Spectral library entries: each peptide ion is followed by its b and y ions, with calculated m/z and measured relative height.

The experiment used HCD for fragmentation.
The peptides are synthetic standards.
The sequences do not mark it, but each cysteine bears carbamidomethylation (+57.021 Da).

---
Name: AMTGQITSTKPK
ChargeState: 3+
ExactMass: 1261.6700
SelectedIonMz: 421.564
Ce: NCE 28
ms2:
- [147.113, 615, "y1"]
- [186.634, 131, "y3^2"]
- [203.085, 225, "b2"]
- [237.158, 135, "y4^2"]
- [244.166, 492, "y2"]
- [372.261, 252, "y3"]
- [473.308, 150, "y4"]
- [530.803, 1000, "y10^2"]
- [560.340, 604, "y5"]
- [596.324, 287, "y11^2"]
- [661.388, 882, "y6"]
- [774.472, 312, "y7"]

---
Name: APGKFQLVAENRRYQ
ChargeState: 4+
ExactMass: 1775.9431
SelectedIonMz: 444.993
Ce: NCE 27
ms2:
- [147.076, 18, "y1"]
- [169.097, 54, "b2"]
- [310.140, 6, "y2"]
- [345.849, 8, "y8^3"]
- [354.214, 3, "b4"]
- [368.696, 190, "y5^2"]
- [421.250, 7, "b8^2"]
- [426.230, 3, "y10^3"]
- [433.217, 15, "y6^2"]
- [466.241, 11, "y3"]
- [468.736, 213, "y7^2"]
- [475.253, 6, "y11^3"]
- [501.282, 3, "b5"]
- [517.951, 78, "y12^3"]
- [518.270, 349, "y8^2"]
- [521.290, 7, "b10^2"]
- [536.958, 570, "y13^3"]
- [569.309, 1000, "y14^3"]
- [574.812, 228, "y9^2"]
- [629.341, 13, "b6"]
- [638.841, 132, "y10^2"]
- [712.376, 353, "y11^2"]
- [742.425, 10, "b7"]
- [776.423, 35, "y12^2"]
- [804.934, 105, "y13^2"]
- [841.493, 3, "b8"]

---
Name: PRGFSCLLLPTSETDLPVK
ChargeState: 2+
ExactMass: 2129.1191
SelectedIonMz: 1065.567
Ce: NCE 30
ms2:
- [147.113, 184, "y1"]
- [246.181, 83, "y2"]
- [254.161, 32, "b2"]
- [343.234, 1000, "y3"]
- [456.318, 454, "y4"]
- [571.345, 38, "y5"]
- [672.393, 88, "y6"]
- [818.398, 59, "b7"]
- [837.911, 155, "b15^2"]
- [888.467, 53, "y8"]
- [894.453, 27, "b16^2"]
- [931.482, 193, "b8"]
- [992.514, 32, "b18^2"]
- [1044.566, 684, "b9"]
- [1086.568, 358, "y10"]
- [1199.652, 52, "y11"]
- [1242.666, 26, "b11"]
- [1458.741, 66, "b13"]
- [1674.816, 349, "b15"]
- [1787.900, 187, "b16"]